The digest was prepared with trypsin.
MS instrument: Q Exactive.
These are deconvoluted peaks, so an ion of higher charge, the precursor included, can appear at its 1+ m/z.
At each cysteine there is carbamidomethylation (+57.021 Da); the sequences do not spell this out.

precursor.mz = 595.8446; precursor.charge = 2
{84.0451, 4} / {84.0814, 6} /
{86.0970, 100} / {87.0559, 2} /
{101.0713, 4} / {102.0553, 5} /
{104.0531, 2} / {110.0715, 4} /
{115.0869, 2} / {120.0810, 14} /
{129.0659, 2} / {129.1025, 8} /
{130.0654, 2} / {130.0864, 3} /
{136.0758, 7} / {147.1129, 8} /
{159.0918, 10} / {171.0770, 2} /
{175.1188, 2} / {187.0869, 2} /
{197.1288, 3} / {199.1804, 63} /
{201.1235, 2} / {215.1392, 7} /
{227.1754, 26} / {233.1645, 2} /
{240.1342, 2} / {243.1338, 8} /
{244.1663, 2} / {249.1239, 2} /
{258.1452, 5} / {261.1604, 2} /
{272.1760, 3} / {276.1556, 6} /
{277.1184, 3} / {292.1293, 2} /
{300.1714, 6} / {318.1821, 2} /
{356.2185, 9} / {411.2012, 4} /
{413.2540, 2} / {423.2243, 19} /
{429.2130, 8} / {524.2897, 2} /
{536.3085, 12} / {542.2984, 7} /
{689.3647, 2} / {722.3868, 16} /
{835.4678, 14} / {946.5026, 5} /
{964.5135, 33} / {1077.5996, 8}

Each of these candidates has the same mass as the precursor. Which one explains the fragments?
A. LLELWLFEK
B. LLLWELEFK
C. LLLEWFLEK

A
For the b and y ions, the match counts are 10 for A, 6 for B and 7 for C.

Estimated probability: 99%
Fragment ions: y1 +K = 147.1129, y2 +E = 276.1556, y3 +F = 423.2243, y4 +L = 536.3085, y5 +W = 722.3868, y6 +L = 835.4678, y7 +E = 964.5135, y8 +L = 1077.5996, b2 +LL = 227.1754, b3 +E = 356.2185, y1-H2O = 129.1025, y1-NH3 = 130.0864, y2-H2O = 258.1452, y7-H2O = 946.5026, a2 = 199.1804, LE-CO internal = 215.1392, LF-CO internal = 233.1645, LE internal = 243.1338, FE-CO internal = 249.1239, LF internal = 261.1604, LW-CO internal = 272.1760, FE internal = 277.1184, LW internal = 300.1714, ELW-H2O internal = 411.2012, LWL internal = 413.2540, ELW internal = 429.2130, LELW internal = 542.2984, Imm-E-H2O = 84.0451, Imm-K-NH3 = 84.0814, Imm-L/I = 86.0970, Imm-E = 102.0553, Imm-F = 120.0810, Imm-W = 159.0918